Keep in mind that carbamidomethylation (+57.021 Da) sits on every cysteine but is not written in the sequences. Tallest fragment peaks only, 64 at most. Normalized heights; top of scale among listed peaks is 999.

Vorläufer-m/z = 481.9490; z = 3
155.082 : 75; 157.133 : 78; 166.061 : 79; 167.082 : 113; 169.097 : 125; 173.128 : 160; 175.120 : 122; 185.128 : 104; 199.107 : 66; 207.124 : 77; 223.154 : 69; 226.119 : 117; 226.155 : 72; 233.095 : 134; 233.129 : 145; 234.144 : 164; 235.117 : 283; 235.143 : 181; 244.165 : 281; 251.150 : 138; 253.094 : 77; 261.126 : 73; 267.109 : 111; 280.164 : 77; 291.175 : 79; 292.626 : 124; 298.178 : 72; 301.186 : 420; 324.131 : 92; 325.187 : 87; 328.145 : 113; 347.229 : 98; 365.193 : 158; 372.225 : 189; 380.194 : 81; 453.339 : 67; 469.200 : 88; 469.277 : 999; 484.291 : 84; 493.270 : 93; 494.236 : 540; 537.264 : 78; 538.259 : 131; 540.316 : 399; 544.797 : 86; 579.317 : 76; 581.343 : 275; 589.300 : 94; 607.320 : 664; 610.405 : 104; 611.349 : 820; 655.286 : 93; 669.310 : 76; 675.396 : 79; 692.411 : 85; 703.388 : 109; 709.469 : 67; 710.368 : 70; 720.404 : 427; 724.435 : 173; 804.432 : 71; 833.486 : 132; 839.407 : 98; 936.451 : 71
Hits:
1. NLHELLLAAPAGPK [very high]
PTMs: none
Calculated monoisotopic mass: 1442.8245 Da
Precursor error: +0.4 ppm
Explained intensity: 61%
Backbone bonds with an ion: 10 of 13
Measured neutral mass: 1442.825 Da
Order not shown by the fragments: N1-H3, P13-K14
What each peak is:
155.082 : 75 <GP internal>; 157.133 : 78 <LA-CO internal>; 166.061 : 79 <unassigned>; 167.082 : 113 <unassigned>; 169.097 : 125 <AP internal>; 173.128 : 160 <unassigned>; 175.120 : 122 <unassigned>; 185.128 : 104 <LA internal>; 199.107 : 66 <unassigned>; 207.124 : 77 <unassigned>; 223.154 : 69 <LH-CO internal>; 226.119 : 117 <PAG internal>; 226.155 : 72 <y2-H2O>; 233.095 : 134 <unassigned>; 233.129 : 145 <unassigned>; 234.144 : 164 <unassigned>; 235.117 : 283 <unassigned>; 235.143 : 181 <y5^2>; 244.165 : 281 <y2>; 251.150 : 138 <LH internal>; 253.094 : 77 <unassigned>; 261.126 : 73 <unassigned>; 267.109 : 111 <HE internal>; 280.164 : 77 <unassigned>; 291.175 : 79 <unassigned>; 292.626 : 124 <unassigned>; 298.178 : 72 <unassigned>; 301.186 : 420 <y3>; 324.131 : 92 <unassigned>; 325.187 : 87 <unassigned>; 328.145 : 113 <unassigned>; 347.229 : 98 <unassigned>; 365.193 : 158 <b3>; 372.225 : 189 <y4>; 380.194 : 81 <LHE internal>; 453.339 : 67 <unassigned>; 469.200 : 88 <unassigned>; 469.277 : 999 <y5>; 484.291 : 84 <unassigned>; 493.270 : 93 <unassigned>; 494.236 : 540 <b4>; 537.264 : 78 <unassigned>; 538.259 : 131 <unassigned>; 540.316 : 399 <y6>; 544.797 : 86 <unassigned>; 579.317 : 76 <unassigned>; 581.343 : 275 <unassigned>; 589.300 : 94 <unassigned>; 607.320 : 664 <b5>; 610.405 : 104 <unassigned>; 611.349 : 820 <y7>; 655.286 : 93 <unassigned>; 669.310 : 76 <unassigned>; 675.396 : 79 <unassigned>; 692.411 : 85 <a6>; 703.388 : 109 <unassigned>; 709.469 : 67 <unassigned>; 710.368 : 70 <unassigned>; 720.404 : 427 <b6>; 724.435 : 173 <y8>; 804.432 : 71 <unassigned>; 833.486 : 132 <b7>; 839.407 : 98 <unassigned>; 936.451 : 71 <unassigned>

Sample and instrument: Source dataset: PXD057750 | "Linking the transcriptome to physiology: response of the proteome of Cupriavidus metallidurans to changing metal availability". Sample origin: Cupriavidus metallidurans CH34. Sample details: medium: Tris-buffered mineral salt medium with sodium gluconate. Digestion: trypsin. Setup: Orbitrap Exploris 480, HCD.